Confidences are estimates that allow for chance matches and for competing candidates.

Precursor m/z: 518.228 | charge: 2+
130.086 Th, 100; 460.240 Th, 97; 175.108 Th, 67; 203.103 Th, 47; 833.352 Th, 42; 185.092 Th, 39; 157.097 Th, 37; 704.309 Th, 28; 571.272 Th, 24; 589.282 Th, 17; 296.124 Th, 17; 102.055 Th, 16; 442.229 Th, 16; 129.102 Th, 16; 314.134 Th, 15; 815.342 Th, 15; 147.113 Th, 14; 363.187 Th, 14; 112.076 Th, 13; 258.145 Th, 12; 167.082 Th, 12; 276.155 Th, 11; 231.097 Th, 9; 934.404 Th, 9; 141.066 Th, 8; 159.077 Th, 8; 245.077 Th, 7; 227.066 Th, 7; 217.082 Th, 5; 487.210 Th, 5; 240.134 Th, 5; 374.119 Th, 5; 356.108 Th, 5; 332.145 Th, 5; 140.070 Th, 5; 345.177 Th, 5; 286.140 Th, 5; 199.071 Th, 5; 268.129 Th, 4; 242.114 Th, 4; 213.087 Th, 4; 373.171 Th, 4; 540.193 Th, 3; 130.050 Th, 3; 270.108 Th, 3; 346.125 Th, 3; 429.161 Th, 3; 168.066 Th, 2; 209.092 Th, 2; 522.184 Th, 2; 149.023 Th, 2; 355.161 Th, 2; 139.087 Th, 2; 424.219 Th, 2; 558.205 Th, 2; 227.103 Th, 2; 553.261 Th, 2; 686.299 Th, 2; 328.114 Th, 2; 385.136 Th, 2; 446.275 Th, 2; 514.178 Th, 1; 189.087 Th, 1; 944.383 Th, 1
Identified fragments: 147.113 -> y1 +K, 276.155 -> y2 +E, 363.187 -> y3 +S, 460.240 -> y4 +P, 589.282 -> y5 +E, 704.309 -> y6 +D, 833.352 -> y7 +E, 934.404 -> y8 +T, 203.103 -> b2 +TT, 332.145 -> b3 +E, 129.102 -> y1-H2O, 130.086 -> y1-NH3, 258.145 -> y2-H2O, 345.177 -> y3-H2O, 442.229 -> y4-H2O, 571.272 -> y5-H2O, 286.140 -> y5-H2O++, 686.299 -> y6-H2O, 815.342 -> y7-H2O, 185.092 -> b2-H2O, 314.134 -> b3-H2O, 429.161 -> b4-H2O, 558.205 -> b5-H2O, 175.108 -> a2, 189.087 -> internal SE-CO, 199.071 -> internal SE-H2O, 209.092 -> internal EP-H2O, 213.087 -> internal TE-H2O, 217.082 -> internal SE, 227.066 -> internal ED-H2O, 227.103 -> internal EP, 231.097 -> internal TE, 245.077 -> internal ED, 328.114 -> internal TED-H2O, 346.125 -> internal TED, 356.108 -> internal EDE-H2O, 374.119 -> internal EDE, 102.055 -> E immonium
Matches:
1) TTEDEPSEK, probability 99%
Monoisotopic mass: 1034.4404 Da | Explained intensity: 82% | Cleavages seen: 8 of 8 | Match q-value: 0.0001 | Protein's organism: Mus musculus | Measured neutral mass: 1034.441 Da

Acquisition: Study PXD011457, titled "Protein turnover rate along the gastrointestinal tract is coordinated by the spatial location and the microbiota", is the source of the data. The sample comes from Mus musculus. Recorded for this sample: fraction: SAX fraction pH 3. The peptides come from proteins digested with trypsin. Ion dissociation was performed by HCD.